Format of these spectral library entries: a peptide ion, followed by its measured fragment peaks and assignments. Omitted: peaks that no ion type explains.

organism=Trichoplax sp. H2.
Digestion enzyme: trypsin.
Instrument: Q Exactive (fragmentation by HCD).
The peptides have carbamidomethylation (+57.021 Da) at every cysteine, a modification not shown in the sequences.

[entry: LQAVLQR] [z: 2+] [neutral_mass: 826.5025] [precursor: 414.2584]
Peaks
Mz 72.081 Int 0.260 imm. V
Mz 84.045 Int 0.086 imm. Q-NH3
Mz 86.097 Int 1.000 imm. L/I
Mz 101.071 Int 0.027 imm. Q
Mz 112.087 Int 0.016 imm. R-NH3
Mz 175.118 Int 0.091 y1
Mz 225.123 Int 0.046 b2-NH3
Mz 242.149 Int 0.109 b2
Mz 286.153 Int 0.014 y2-NH3
Mz 303.178 Int 0.018 y2
Mz 313.186 Int 0.016 b3
Mz 416.261 Int 0.049 y3
Mz 515.326 Int 0.049 y4
Mz 586.365 Int 0.118 y5
Est. probability: 0.98

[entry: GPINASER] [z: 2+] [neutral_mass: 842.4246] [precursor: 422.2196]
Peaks
Mz 70.066 Int 0.753 imm. P
Mz 84.045 Int 0.023 imm. E-H2O
Mz 86.097 Int 0.469 imm. L/I
Mz 102.055 Int 0.016 imm. E
Mz 127.087 Int 0.794 a2
Mz 155.081 Int 1.000 b2
Mz 158.092 Int 0.013 y1-NH3
Mz 175.119 Int 0.136 y1
Mz 183.149 Int 0.175 int(PI-CO)
Mz 211.144 Int 0.026 int(PI)
Mz 240.170 Int 0.095 a3
Mz 250.154 Int 0.030 b3-H2O
Mz 268.165 Int 0.074 b3
Mz 287.132 Int 0.018 y2-NH3
Mz 391.194 Int 0.140 y3
Mz 393.708 Int 0.162 y7 2+
Mz 462.230 Int 0.180 y4
Mz 559.246 Int 0.016 y5-NH3
Mz 576.273 Int 0.372 y5
Mz 689.355 Int 0.065 y6
Est. probability: 0.99